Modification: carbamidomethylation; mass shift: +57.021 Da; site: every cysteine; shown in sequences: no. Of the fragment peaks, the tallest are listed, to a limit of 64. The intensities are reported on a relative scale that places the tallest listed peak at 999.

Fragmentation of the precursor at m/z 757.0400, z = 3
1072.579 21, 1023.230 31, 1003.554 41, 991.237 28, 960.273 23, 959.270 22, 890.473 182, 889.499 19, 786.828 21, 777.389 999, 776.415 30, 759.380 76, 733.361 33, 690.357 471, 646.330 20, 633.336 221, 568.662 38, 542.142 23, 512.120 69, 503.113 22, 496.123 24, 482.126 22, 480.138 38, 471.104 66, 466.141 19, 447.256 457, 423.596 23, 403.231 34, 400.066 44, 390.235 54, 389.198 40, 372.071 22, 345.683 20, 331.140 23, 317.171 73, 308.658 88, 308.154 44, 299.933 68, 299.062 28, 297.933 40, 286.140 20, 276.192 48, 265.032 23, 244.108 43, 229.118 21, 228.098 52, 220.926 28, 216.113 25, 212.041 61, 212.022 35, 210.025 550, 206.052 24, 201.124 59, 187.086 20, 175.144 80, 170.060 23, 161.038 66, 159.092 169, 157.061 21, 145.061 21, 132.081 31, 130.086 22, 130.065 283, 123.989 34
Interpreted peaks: no assignments
Match: unassigned

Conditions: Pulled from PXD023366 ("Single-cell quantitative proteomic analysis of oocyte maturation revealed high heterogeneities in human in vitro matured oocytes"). Derived from Homo sapiens. Sample conditions: material: oocyte (single cell); time: germinal vesicle stage; treatment: none (immature). Proteins were digested with trypsin. Tandem mass spectra were obtained on Q Exactive HF by means of HCD fragmentation.